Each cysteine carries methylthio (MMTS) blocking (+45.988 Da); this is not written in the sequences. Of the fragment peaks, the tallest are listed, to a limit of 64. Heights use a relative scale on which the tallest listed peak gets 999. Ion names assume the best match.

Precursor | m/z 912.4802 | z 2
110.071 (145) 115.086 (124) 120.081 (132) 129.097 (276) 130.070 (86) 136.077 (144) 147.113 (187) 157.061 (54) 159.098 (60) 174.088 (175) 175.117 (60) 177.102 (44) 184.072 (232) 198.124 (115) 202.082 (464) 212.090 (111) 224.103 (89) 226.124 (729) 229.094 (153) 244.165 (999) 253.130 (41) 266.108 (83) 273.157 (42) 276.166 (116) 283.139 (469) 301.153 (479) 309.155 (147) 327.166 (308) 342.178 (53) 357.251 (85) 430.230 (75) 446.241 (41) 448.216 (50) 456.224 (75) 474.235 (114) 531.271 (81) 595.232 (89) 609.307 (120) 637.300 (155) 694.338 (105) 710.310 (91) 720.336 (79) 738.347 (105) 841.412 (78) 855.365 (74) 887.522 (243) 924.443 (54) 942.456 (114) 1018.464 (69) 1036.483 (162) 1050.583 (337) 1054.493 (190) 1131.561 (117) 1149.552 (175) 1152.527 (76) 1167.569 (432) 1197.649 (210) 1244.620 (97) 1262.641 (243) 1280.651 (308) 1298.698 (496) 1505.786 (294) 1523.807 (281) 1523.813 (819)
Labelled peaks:
- imm(F), 120.081
- imm(Y), 136.077
- y1, 147.113
- a2, 174.088
- b2-H2O, 184.072
- b2, 202.082
- y2, 244.165
- a3, 273.157
- b3-H2O, 283.139
- b3, 301.153
- internal-PQT-H2O, 309.155
- internal-PQT, 327.166
- y3, 357.251
- internal-TTNL, 430.230
- internal-PQTF, 474.235
- internal-PQTFY, 637.300
- internal-PQTFYT, 738.347
- y8, 887.522
- y9, 1050.583
- y10, 1197.649
- y11, 1298.698
- y13-H2O, 1505.786
- y13, 1523.813
Candidate: NSVPQTFYTTTNLIPK - very strong
Chemical formula: C83H130N20O26
Precursor error: -0.4 ppm
Explained intensity: 55%
Bonds covered: 9 of 15
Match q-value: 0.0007
Peptide ends: one end was not made by the enzyme

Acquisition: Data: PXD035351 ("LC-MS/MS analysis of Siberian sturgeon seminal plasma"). The biological material was derived from Acipenser baerii. Experimental condition: material: seminal plasma; treatment: LH-RH injection. Cleavage enzyme: trypsin. Instrument | Orbitrap Exploris 480.